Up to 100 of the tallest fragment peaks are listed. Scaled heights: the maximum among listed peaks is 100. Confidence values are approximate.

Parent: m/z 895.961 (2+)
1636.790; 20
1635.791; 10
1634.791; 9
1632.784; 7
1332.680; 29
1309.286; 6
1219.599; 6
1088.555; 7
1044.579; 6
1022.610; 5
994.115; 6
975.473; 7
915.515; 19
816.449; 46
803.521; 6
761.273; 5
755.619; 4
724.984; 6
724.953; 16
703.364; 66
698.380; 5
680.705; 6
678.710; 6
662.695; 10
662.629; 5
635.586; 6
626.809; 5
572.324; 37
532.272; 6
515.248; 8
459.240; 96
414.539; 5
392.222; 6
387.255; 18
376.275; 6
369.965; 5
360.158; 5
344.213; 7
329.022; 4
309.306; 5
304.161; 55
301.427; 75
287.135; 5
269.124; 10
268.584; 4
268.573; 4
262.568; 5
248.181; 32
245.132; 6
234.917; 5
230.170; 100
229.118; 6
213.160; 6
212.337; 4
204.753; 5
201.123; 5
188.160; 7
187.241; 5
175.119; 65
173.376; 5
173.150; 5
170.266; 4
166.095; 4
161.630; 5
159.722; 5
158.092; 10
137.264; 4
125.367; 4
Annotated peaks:
ion	m/z
y(1)	175.119
y(2)	304.161
y(4)	532.272
y(8)	975.473
y(9)	1088.555
y(10)	1219.599
y(11)	1332.680
b(1)	344.213
b(2)	459.240
b(3)	572.324
b(4)	703.364
b(5)	816.449
b(6)	915.515
y(1)-NH3	158.092
y(2)-NH3	287.135
y(4)-NH3	515.248
internal-DI-CO	201.123
internal-LV	213.160
internal-DI	229.118
internal-IM	245.132
internal-DIM	360.158
whole tag	230.170
Possible peptides: {"[+229.1629]-NDIMLVQSEVEER": "very high"}
Modified residues: a TMT 6/10/11-plex tag on the N-terminus; Elemental formula: C72[13C]4H128N19[15N]O27S; Explained intensity: 60%; Bond coverage: 9 of 12; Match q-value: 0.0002; Order not fixed by the main ion series: Q7-E9, V10-E11

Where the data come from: The sample was taken from Mus musculus. The proteins had been digested by trypsin. How were the spectra acquired? On Q Exactive HF, using HCD.